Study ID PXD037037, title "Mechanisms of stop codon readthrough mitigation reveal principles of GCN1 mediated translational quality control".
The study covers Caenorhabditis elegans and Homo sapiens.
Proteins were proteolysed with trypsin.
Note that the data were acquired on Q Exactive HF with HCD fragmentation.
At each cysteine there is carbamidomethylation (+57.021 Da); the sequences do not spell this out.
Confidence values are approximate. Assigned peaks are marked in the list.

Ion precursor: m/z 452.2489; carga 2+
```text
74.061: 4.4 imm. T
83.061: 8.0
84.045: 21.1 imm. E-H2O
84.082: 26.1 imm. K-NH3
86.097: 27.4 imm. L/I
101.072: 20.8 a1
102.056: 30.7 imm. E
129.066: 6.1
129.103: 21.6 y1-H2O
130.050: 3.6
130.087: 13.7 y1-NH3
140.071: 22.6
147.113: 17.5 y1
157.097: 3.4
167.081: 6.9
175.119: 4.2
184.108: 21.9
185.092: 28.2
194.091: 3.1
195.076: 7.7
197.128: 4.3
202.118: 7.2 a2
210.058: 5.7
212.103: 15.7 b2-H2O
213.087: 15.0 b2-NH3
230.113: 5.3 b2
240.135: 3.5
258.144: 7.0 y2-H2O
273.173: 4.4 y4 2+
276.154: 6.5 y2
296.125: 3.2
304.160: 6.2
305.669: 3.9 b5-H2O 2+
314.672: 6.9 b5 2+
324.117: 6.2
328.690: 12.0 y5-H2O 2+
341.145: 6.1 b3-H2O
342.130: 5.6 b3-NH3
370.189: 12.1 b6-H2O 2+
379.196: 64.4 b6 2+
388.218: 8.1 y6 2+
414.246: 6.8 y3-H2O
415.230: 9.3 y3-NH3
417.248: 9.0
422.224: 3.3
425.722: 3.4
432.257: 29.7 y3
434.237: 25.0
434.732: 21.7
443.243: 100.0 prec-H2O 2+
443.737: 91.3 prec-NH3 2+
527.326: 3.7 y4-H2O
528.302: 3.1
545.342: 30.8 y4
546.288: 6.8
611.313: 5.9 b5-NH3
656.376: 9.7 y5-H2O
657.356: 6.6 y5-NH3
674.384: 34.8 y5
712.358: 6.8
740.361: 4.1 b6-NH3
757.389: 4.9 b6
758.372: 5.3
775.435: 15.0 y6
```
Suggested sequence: QTEIREK (almost certain, 99%)
Molecular formula: C37H66N12O14; Theoretical neutral mass: 902.4821 Da; Precursor error: +1.2 ppm; Explained intensity: 76%; Bonds covered: 6 of 6; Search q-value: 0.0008; Measured neutral mass: 902.483 Da; Residues the ladder does not order: none